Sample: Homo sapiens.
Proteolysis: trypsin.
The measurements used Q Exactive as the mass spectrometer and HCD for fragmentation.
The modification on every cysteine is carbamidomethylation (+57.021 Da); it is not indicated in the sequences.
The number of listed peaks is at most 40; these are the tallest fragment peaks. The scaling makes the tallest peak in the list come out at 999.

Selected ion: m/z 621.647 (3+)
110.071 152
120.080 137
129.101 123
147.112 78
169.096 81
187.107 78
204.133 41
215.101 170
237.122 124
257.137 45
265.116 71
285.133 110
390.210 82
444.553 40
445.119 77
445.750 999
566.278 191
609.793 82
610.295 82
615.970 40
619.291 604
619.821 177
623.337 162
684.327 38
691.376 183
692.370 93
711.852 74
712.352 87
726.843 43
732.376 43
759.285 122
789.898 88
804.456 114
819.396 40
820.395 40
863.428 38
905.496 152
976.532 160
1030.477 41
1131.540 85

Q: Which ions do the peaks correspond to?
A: 147.112 y1 | 204.133 y2 | 390.210 y3 | 691.376 y6 | 804.456 y7 | 905.496 y8 | 976.532 y9 | 789.898 y14²⁺ | 863.428 y15²⁺ | 285.133 b2 | 759.285 b6 | 129.101 y1-H2O | 187.107 y2-NH3 | 257.137 a2 | 615.970 precursor-NH3³⁺ | 110.071 Imm-H | 120.080 Imm-F

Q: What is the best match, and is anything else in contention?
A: HFTEEDKATITSLWGK
Match probability: 0.99